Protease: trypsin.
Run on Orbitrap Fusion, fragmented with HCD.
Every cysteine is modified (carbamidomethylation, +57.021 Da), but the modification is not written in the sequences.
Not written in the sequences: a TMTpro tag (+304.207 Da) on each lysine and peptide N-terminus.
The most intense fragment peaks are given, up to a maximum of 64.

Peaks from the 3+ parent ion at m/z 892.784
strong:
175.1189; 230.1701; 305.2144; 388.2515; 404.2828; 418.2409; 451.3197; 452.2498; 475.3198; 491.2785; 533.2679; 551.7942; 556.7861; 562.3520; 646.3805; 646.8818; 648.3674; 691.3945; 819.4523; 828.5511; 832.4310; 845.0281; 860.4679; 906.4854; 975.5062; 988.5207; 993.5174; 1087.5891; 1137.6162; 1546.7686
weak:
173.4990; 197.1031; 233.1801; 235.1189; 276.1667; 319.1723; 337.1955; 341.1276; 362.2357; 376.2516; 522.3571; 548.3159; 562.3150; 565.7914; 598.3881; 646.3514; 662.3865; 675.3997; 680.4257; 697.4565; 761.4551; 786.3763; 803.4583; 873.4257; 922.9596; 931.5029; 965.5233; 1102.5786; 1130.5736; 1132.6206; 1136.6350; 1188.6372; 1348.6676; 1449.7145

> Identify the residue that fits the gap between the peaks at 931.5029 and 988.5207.
Observed 57.0178, residue mass 57.0215, matched to glycine (G).

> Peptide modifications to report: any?
No, none.

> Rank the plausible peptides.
{"VASEQSSHPTCTVGVWIDVGSR": "99%"}

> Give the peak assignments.
175.12  y1
235.12  internal HP
305.21  whole tag
319.17  y3
404.28  b1
418.24  y4
475.32  b2
533.27  y5
556.79  b8-H2O²⁺
562.35  b3
565.79  b8²⁺
646.35  y6
691.39  b4
786.38  b12-H2O²⁺
819.45  b5
832.43  y7
873.43  b14²⁺
906.49  b6
922.96  b15²⁺
931.50  y8
965.52  a7
975.51  b7-H2O
988.52  y9
993.52  b7
1087.59  y10
1102.58  a8
1130.57  b8
1188.64  y11
1348.67  y12
1449.71  y13
1546.77  y14